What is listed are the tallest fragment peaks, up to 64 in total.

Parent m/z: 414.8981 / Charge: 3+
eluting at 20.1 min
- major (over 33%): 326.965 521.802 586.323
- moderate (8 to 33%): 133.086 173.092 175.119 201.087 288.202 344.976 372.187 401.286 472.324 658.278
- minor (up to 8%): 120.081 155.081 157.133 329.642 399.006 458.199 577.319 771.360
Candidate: AEGREDIAILR (prob. 0.99)
Mods: none
Chemical formula: C52H91N17O18
Theoretical neutral mass: 1241.6728 Da
Error: -0.3 ppm
Share of listed intensity explained: 59%
Measured neutral mass: 1241.672 Da
Order taken from the database: G3-D6
Ions assigned: a2+ at 173.092, y1+ at 175.119, b2+ at 201.087, y2+ at 288.202, b6++ at 329.642, y3+ at 401.286, int. GRED at 458.199, y4+ at 472.324, y9++ at 521.802, y10-H2O++ at 577.319, y10++ at 586.323, b6+ at 658.278, b7+ at 771.360

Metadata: Recorded for this sample: material: biological traces on historical clothing; extract: SDS-PAGE single band, trypsin digest. Digestion of the proteins employed trypsin. Instrument: Orbitrap Astral.